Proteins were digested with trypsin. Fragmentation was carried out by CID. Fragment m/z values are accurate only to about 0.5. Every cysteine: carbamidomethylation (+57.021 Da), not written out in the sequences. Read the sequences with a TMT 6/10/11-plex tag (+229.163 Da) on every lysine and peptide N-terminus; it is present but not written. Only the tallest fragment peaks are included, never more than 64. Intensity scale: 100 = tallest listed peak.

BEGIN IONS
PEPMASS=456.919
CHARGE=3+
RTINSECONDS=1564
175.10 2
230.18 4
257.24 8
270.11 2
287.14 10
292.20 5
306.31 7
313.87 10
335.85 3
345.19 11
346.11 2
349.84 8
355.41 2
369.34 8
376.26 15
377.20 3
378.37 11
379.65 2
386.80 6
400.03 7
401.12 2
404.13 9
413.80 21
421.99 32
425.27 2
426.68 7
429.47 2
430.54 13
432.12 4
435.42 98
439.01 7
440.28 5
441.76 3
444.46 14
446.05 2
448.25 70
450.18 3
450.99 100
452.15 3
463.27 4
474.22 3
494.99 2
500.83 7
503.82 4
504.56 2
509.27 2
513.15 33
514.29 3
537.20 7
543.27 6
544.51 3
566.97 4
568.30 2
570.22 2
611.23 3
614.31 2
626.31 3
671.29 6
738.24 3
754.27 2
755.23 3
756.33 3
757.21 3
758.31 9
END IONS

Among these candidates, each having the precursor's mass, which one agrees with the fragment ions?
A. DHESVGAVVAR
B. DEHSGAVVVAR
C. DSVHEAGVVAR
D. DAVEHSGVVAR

B, namely DEHSGAVVVAR.

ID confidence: 99%
Peak labels: p-18(3+) at 450.99 | y(9)(2+) at 448.25 | y(10)(2+) or b(8)(2+) at 513.15 | b(6)(2+) at 413.80 | y(4) at 444.46 | y(3) or b(1) at 345.19 | b(5)(2+) at 378.37 | y(8) at 758.31 | b(4)(2+) at 349.84 | y(5) at 543.27 | y(7) at 671.29 | b(7)(2+) at 463.27 | b(5) at 755.23 | b(2) at 474.22 | b(3) at 611.23 | y(6) at 614.31